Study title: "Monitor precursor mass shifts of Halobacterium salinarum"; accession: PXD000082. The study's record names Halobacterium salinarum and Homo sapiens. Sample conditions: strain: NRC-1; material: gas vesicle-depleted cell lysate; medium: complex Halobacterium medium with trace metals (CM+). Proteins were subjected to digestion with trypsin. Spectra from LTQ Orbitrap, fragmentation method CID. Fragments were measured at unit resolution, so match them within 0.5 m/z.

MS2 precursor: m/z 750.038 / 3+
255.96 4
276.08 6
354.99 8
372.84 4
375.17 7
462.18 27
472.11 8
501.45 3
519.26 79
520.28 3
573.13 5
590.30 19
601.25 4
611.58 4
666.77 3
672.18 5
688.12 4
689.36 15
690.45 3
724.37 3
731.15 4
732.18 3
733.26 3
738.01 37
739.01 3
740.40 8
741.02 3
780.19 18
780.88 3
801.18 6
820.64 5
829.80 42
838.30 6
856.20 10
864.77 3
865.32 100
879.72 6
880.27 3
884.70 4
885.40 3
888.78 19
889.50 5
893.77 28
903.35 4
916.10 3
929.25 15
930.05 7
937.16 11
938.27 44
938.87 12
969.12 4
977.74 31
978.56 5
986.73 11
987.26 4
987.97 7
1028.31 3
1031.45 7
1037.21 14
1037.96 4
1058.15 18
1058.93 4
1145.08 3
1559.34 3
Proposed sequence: DASVVTDLDAASEADVVAGSVTR - confident
Theoretical neutral mass: 2247.0866 Da
Share of listed intensity explained: 73%
Bond coverage: 15 of 22
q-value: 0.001
Precursor neutral mass: 2247.092 Da
Cleavage: one end was not made by the enzyme
Marked peaks: 865.32: b(18)++; 519.26: y(5); 938.27: y(19)++; 829.80: b(17)++; 977.74: b(21)-H2O++; 893.77: b(19)++; 462.18: y(4); 590.30: y(6); 888.78: y(18)++; 1058.15: y(22)-H2O++; 780.19: b(16)++; 689.36: y(7); 1037.21: b(22)++; 986.73: b(21)++; 937.16: b(20)++; 856.20: b(18)-H2O++; 472.11: b(5); 375.17: y(3); 1031.45: y(21)++; 838.30: y(17)++; 276.08: y(2); 688.12: b(7); 903.35: y(9); 255.96: b(3)-H2O; 666.77: y(14)++; 724.37: y(15)++; 690.45: y(7) 13C; 520.28: y(5) 13C